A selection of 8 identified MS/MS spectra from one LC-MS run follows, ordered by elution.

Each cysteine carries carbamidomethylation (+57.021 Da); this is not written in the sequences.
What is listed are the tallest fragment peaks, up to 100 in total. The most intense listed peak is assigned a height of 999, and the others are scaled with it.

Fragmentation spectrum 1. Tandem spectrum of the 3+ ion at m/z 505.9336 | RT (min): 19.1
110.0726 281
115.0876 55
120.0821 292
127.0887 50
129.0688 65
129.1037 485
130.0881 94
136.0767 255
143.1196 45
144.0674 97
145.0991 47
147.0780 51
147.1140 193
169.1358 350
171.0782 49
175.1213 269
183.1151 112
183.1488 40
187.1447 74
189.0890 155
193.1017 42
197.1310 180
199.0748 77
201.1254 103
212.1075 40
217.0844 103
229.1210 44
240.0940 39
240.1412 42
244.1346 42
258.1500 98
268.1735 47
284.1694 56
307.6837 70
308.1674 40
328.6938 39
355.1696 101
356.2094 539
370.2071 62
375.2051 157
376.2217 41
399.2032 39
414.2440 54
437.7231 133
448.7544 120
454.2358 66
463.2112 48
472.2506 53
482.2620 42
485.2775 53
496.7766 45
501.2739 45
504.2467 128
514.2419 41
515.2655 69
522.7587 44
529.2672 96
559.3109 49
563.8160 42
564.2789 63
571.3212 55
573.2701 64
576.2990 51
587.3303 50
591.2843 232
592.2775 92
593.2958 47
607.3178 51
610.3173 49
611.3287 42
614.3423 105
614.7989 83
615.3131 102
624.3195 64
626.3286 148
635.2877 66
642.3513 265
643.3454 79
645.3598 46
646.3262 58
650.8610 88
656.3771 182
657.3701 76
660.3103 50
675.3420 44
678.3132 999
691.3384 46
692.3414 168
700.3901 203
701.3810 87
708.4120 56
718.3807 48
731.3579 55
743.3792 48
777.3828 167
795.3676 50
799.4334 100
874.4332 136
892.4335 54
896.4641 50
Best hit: LDKDGIPVSSEAER 99%
Formula: C63H106N18O25
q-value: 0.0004
Observed mass: 1514.779 Da
Peak assignments: y1 (175.1213), a2 (201.1254), b2 (229.1210), b7^2 (370.2071), y3 (375.2051), y8^2 (437.7231), b4-H2O (454.2358), b4 (472.2506), a5 (501.2739), y4 (504.2467), b5 (529.2672), y5-H2O (573.2701), y5 (591.2843), b6 (642.3513), y6 (678.3132), y7 (777.3828), y8 (874.4332)

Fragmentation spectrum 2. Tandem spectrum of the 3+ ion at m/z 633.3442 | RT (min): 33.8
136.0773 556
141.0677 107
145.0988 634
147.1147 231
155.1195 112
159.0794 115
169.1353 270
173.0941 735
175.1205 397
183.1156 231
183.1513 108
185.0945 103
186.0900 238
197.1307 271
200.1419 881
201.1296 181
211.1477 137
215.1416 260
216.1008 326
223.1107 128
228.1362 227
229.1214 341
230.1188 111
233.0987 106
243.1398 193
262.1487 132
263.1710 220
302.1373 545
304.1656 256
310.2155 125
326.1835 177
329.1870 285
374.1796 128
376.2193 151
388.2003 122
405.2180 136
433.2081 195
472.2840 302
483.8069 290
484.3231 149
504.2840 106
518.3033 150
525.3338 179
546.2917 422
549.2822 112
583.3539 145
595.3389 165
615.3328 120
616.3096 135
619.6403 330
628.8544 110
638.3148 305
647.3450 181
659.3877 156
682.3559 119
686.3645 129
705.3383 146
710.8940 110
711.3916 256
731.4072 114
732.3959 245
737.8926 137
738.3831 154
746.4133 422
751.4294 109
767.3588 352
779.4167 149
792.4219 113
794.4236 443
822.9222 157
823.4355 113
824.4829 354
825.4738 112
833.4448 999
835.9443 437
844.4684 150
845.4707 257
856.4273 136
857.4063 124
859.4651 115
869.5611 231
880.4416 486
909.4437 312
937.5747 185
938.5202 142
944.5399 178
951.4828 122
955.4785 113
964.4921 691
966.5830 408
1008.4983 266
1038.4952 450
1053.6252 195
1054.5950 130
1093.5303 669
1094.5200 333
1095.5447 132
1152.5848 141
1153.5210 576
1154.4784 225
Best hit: NISYSDKEFTIKPLDK 90%
Formula: C86H136N20O28
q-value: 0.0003
Observed mass: 1897.011 Da
Peak assignments: imm. Y (136.0773), y1 (147.1147), a2 (200.1419), b2 (228.1362), y4 (472.2840), y5-NH3 (583.3539), y12^2 (710.8940), y13^2 (792.4219), y14^2 (835.9443)

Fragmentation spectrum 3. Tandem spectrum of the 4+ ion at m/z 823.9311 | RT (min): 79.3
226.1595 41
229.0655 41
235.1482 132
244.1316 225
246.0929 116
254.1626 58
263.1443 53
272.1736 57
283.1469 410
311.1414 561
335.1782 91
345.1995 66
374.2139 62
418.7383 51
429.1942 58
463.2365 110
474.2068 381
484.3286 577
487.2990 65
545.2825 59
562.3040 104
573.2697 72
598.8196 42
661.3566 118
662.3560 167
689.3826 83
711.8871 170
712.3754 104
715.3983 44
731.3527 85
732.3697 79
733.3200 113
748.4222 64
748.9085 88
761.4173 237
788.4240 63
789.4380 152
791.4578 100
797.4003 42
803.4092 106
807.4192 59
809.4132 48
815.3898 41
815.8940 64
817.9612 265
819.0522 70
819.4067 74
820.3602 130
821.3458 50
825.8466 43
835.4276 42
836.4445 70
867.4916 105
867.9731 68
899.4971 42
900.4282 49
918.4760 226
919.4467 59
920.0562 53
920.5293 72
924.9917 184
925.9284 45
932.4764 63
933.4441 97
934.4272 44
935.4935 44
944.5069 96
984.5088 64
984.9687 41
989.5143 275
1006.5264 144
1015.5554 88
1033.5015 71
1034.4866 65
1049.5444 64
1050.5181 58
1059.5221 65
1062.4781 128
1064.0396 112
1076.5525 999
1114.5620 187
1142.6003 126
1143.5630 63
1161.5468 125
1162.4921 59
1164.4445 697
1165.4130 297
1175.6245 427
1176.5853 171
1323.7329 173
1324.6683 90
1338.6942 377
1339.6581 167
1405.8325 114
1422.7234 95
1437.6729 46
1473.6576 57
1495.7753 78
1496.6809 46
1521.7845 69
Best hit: RPHNAIFVNFEDEEVPKQPLEAAAQTWR 90%
Formula: C148H222N42O44
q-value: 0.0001
Observed mass: 3291.695 Da
Peak assignments: b4-H2O^2 (244.1316), b2 (254.1626), b6^2 (345.1995), y4-NH3 (573.2697), b10^2 (598.8196), b6 (689.3826), y6 (732.3697), y14-NH3^2 (789.4380), y7 (803.4092), parent-H2O^4 (819.4067), b7 (836.4445), y16-NH3^2 (918.4760), y8 (932.4764), y17^2 (984.5088), b9 (1049.5444), y10 (1142.6003), y13 (1495.7753)

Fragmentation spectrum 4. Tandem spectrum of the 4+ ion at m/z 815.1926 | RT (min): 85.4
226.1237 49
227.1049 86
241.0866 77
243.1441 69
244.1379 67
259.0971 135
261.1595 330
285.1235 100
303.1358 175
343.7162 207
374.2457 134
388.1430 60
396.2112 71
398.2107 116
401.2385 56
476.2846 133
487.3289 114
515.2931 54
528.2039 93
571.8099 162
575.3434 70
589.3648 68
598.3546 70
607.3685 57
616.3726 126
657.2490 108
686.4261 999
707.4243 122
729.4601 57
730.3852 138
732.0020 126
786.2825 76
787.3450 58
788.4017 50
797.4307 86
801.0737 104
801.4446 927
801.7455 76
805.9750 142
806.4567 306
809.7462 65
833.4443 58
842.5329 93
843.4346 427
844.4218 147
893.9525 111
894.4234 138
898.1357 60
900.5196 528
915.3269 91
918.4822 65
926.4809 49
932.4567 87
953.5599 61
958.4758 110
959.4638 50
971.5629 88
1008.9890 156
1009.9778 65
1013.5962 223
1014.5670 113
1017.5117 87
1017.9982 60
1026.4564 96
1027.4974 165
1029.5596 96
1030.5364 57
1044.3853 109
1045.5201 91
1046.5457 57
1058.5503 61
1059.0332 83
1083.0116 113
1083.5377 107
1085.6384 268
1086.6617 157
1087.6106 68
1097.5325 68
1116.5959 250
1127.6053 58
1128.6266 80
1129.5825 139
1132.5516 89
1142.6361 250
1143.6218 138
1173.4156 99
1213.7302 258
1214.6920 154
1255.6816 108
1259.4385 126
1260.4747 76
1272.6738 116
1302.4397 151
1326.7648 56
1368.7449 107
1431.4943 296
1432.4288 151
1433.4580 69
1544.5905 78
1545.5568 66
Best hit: TAPVQAPPAPVIVTETPEPAMTSGVYRPPGAR 90%
Formula: C145H233N39O44S
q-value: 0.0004
Observed mass: 3256.741 Da
Peak assignments: y11-H2O^2 (571.8099), y14^2 (730.3852), b9 (833.4443), y16^2 (843.4346), y17^2 (893.9525), y18^2 (958.4758), y19^2 (1008.9890), b11 (1029.5596), b12 (1142.6361)

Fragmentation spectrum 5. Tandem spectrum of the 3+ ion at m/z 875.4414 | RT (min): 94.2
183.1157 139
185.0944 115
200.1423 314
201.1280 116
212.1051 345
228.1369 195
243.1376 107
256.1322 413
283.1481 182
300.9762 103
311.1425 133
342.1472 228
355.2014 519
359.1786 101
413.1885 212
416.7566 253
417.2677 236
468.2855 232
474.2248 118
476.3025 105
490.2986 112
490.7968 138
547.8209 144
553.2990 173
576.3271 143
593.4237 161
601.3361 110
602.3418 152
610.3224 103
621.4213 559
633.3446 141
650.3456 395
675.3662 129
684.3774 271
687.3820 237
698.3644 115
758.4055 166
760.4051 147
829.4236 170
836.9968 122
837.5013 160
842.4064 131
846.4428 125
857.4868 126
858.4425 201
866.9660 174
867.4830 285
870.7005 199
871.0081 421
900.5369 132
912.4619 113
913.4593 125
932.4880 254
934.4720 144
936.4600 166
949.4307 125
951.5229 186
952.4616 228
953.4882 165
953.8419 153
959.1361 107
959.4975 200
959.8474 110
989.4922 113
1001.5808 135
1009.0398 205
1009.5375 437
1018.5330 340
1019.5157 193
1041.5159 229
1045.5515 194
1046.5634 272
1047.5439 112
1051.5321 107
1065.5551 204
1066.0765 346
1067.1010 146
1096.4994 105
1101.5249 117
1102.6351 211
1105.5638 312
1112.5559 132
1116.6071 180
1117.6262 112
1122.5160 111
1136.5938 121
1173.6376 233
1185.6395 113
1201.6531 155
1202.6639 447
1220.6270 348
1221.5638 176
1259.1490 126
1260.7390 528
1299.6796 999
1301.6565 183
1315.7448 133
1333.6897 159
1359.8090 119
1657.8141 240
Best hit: QVMALCTYPNLLDSPSFPEDAKK 90%
Formula: C116H182N28O37S2
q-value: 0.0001
Observed mass: 2623.302 Da
Peak assignments: a2 (200.1423), b2 (228.1369), b3-NH3 (342.1472), b3 (359.1786), b4-NH3 (413.1885), y6 (687.3820), y15^2 (829.4236), b8-H2O (949.4307), y17-H2O^2 (952.4616), y9 (1018.5330), y18^2 (1041.5159), y10 (1105.5638), y12 (1333.6897)

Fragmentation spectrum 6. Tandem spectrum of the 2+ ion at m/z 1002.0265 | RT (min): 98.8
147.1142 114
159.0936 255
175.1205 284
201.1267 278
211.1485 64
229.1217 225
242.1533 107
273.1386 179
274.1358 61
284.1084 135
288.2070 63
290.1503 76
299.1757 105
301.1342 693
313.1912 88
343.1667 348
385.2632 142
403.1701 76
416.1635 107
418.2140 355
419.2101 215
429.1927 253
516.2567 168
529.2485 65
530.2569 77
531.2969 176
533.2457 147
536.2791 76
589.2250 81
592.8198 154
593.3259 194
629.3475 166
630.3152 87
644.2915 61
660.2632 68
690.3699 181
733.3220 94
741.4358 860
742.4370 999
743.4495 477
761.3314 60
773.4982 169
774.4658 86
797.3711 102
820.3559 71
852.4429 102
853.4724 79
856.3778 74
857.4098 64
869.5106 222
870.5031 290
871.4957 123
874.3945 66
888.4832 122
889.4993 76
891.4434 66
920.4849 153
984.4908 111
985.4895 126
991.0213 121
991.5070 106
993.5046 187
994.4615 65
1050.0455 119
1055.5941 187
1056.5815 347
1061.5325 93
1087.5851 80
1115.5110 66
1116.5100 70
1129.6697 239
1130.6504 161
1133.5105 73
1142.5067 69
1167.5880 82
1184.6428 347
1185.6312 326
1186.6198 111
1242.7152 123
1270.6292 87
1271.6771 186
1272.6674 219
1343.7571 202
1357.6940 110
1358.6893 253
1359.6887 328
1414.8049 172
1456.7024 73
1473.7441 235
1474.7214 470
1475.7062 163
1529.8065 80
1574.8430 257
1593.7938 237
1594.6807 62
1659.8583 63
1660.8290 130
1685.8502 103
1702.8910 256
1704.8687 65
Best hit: YHQCATIQLDFQLPIR 99%
Formula: C90H139N25O25S
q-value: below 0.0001
Observed mass: 2002.038 Da
Peak assignments: y1 (175.1205), a2 (273.1386), y2 (288.2070), b2 (301.1342), y3 (385.2632), b3 (429.1927), b4 (589.2250), b5 (660.2632), b7-H2O (856.3778), y7-H2O (870.5031), b7 (874.3945), y7 (888.4832), y15^2 (920.4849), parent-NH3^2 (993.5046), b9 (1115.5110), b9 M+1 (1116.5100), y10 (1242.7152), y11 (1343.7571), y12 (1414.8049), y13 (1574.8430), y14-NH3 (1685.8502), y14 (1702.8910)

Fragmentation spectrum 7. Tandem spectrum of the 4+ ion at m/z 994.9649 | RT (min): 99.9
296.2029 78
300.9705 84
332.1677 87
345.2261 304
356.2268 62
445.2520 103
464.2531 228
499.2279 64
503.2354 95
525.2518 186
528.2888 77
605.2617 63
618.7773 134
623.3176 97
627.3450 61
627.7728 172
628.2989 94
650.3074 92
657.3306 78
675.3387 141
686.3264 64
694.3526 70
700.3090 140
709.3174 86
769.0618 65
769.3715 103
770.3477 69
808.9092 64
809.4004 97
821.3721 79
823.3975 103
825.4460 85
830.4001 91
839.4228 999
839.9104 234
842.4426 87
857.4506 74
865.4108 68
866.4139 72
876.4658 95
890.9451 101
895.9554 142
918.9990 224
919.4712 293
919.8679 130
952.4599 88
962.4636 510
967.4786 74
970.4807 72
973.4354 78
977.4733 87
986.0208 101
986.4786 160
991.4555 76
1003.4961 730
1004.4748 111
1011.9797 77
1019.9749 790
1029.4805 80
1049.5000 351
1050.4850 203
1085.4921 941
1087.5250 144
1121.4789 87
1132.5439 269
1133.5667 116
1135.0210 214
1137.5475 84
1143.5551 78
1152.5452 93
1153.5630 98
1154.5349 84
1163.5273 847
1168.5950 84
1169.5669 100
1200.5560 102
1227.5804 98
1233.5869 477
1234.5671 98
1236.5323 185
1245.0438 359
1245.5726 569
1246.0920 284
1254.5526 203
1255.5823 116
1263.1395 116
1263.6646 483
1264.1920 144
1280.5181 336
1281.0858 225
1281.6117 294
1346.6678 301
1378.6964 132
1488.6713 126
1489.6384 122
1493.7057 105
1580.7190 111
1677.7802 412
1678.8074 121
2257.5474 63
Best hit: LSGNMFSTGSGNTYAYGVMDSGYRPNLSPEEAYDLGR 90%
Formula: C171H254N46O60S2
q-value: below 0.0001
Observed mass: 3975.830 Da
Peak assignments: y3 (345.2261), b5 (503.2354), y9^2 (525.2518), y5 (623.3176), b6 (650.3074), y6 (694.3526), y14^2 (808.9092), y7 (823.3975), y22^3 (830.4001), y17^2 (962.4636), y18^2 (1019.9749), y9 (1049.5000), y19^2 (1085.4921), y20^2 (1135.0210), y21-H2O^2 (1154.5349), y21^2 (1163.5273), b13-H2O (1236.5323), b13 (1254.5526), b15 (1488.6713), y27-NH3^2 (1489.6384)

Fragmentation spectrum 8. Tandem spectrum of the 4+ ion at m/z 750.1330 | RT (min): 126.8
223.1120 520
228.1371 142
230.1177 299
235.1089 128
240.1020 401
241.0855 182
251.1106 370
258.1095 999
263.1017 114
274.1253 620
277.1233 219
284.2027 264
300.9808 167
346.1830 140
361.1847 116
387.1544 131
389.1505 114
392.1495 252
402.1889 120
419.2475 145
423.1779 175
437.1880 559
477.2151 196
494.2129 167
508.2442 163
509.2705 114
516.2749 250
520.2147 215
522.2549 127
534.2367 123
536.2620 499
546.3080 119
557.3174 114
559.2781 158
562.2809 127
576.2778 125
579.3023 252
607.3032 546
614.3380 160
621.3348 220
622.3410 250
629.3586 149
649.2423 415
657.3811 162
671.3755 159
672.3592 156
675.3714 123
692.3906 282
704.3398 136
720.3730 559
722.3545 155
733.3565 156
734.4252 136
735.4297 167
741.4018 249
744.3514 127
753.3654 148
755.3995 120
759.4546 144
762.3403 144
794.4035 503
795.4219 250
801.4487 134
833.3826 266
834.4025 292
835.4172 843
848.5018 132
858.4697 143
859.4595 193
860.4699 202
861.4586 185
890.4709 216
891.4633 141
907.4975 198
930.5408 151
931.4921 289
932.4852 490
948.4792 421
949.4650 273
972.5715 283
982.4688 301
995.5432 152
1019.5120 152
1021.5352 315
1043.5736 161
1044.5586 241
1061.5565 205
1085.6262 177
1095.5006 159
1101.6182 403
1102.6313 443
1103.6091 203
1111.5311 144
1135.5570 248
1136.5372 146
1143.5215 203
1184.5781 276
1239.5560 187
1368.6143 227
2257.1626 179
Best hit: THYIVGYNLPSYEYLYNLGDQYALK 90%
Formula: C142H201N31O41
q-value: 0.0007
Observed mass: 2996.503 Da
Peak assignments: b5 (614.3380), y12-NH3^2 (722.3545), y7 (794.4035), b7 (834.4025), y8-NH3 (890.4709), y8 (907.4975), y9 (1021.5352), b9 (1061.5565), y10 (1184.5781)

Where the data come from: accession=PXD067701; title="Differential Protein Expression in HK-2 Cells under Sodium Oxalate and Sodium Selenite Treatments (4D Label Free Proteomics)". The sample was obtained from Homo sapiens. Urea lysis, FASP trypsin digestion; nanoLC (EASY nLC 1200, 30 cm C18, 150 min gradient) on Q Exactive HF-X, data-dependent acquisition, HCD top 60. Experimental condition: strain: HK-2; material: cells. The proteins had been digested by trypsin. Acquired with HCD fragmentation.